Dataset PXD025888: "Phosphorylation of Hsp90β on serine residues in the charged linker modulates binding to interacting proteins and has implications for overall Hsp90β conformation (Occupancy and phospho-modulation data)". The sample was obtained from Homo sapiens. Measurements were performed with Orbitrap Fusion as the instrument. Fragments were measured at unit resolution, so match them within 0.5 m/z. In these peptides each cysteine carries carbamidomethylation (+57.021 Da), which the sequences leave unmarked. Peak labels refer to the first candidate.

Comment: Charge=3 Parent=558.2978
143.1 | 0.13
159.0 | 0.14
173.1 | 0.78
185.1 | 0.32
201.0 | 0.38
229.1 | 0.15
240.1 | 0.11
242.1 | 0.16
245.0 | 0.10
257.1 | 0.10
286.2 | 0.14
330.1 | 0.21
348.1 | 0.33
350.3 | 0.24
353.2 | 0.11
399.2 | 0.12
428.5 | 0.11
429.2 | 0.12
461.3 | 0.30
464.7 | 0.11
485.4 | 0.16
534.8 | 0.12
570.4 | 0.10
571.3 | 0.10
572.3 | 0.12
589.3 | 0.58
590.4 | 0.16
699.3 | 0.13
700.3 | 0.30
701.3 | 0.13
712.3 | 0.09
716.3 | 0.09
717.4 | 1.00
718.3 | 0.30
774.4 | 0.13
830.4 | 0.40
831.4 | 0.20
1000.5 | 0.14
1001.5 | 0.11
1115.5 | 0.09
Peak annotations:
y1+: 185.1
y2+: 348.1
y3+: 461.3
y4+: 589.3
y5+: 717.4
y6+: 830.4
y8+: 1000.5
y9+: 1115.5
b2+: 201.0
b3+: 330.1
y4-H2O+: 571.3
y4-NH3+: 572.3
y5-H2O+: 699.3
y5-NH3+: 700.3
b7-H2O+: 712.3
a2+: 173.1
y4+ M+1: 590.4
y5-NH3+ M+1: 701.3
y5+ M+1: 718.3
y6+ M+1: 831.4
y8+ M+1: 1001.5
Proposed peptide: TVEDLDGLIQQIYR[+10.0083] - confident
Precursor mass error: +0.5 ppm | Source protein: A-kinase anchor protein 8-like (AKAP8L, Q9ULX6) | Measured neutral mass: 1671.872 Da